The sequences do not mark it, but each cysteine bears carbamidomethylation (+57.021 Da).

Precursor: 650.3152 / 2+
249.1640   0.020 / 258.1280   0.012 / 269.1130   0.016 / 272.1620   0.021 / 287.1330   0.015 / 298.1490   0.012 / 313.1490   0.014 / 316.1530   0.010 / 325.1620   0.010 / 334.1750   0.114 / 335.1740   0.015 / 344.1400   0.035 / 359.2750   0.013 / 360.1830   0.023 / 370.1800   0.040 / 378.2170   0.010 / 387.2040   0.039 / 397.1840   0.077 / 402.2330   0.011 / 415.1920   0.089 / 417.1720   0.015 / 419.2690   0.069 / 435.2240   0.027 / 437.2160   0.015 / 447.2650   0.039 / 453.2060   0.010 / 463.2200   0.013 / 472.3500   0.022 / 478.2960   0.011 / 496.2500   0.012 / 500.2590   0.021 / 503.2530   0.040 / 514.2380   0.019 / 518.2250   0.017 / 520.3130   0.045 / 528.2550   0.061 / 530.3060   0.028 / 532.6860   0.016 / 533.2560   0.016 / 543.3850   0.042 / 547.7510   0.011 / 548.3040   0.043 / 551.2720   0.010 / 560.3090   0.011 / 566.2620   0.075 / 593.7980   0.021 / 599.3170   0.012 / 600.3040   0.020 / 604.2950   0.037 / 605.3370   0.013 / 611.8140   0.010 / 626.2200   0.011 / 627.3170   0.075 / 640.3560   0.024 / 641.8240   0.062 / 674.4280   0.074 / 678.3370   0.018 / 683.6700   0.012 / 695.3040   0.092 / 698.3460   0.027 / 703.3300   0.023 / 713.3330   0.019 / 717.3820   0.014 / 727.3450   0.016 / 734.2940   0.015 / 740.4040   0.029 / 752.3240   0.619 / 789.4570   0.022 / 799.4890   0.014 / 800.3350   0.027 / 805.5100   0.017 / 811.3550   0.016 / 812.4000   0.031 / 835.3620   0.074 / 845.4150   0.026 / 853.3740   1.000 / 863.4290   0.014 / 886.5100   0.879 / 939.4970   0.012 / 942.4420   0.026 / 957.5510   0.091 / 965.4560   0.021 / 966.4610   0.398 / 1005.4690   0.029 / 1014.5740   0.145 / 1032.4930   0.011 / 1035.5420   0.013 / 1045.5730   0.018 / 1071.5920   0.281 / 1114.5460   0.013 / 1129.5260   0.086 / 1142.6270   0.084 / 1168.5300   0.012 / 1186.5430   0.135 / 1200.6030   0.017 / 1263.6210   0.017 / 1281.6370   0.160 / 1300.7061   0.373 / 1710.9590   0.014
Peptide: LGYLTGEEFDR (confidence 99%)
Modifications: none | Monoisotopic mass: 1298.6143 Da | Explained intensity: 45% | Precursor neutral mass: 1298.616 Da | Residues the ladder does not order: F9-R11
Peaks accounted for: 437.2160 y3; 566.2620 y4; 695.3040 y5; 752.3240 y6; 853.3740 y7; 966.4610 y8; 1129.5260 y9; 1186.5430 y10; 334.1750 b3; 447.2650 b4; 548.3040 b5; 605.3370 b6; 863.4290 b8; 835.3620 y7-18; 1168.5300 y10-18; 530.3060 b5-18; 845.4150 b8-18; 419.2690 a4; 520.3130 a5; 272.1620 int(LTG); 435.2240 int(GYLT)
Probable co-eluting peptide: TGAGGAPDMAIVIK (2+, m/z 650.85): 472.3500 y4; 674.4280 y6; 789.4570 y7; 886.5100 y8; 942.4420 b11; 957.5510 y9; 1014.5740 y10; 1071.5920 y11; 1142.6270 y12

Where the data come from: The sample material stems from Phytophthora nicotianae. The sample: material: zoospore flagella membrane fraction; time: zoospore stage; medium: V8 liquid medium, then 2% water agar for 7 days, zoospores released in water; extract: membrane-enriched (Mem-PER), SDS-PAGE gel band in-gel tryptic digest. Cleavage enzyme: trypsin. Instrument used: timsTOF Pro.